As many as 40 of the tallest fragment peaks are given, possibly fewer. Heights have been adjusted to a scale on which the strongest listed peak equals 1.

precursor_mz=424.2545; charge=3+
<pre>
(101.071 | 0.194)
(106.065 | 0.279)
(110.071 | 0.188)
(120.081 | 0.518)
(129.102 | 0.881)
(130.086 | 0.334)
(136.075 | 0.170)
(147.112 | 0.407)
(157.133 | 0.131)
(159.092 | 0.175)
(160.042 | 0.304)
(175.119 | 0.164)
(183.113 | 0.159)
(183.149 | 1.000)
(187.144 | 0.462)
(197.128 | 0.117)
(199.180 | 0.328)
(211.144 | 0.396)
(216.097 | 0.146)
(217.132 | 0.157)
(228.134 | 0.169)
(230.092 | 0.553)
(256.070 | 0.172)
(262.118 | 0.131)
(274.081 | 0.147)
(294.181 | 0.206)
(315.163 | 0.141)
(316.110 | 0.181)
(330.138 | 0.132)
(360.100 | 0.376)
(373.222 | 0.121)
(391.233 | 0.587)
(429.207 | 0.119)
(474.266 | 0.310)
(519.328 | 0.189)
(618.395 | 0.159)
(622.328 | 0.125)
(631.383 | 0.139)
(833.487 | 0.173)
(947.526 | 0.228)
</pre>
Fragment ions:
101.07: imm Q
120.08: imm F
129.10: y1-H2O
130.09: y1-NH3
147.11: y1
183.15: a2
211.14: b2
216.10: internal SQ
228.13: internal IN
294.18: y2
315.16: internal INS
330.14: internal NSQ
373.22: y3-H2O
391.23: y3
429.21: internal NSQV
474.27: y8^2
519.33: y4
618.40: y5
833.49: y7
947.53: y8
ID: PIINSQVKPFK 99%
Molecular formula: C60H99N15O15
Theoretical neutral mass: 1269.7445 Da
Mass error: -2.2 ppm
Share of listed intensity explained: 59%
Cleavages seen: 8 of 10
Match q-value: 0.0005
Observed mass: 1269.742 Da

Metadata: For digestion, trypsin was used. Instrument used: Q Exactive.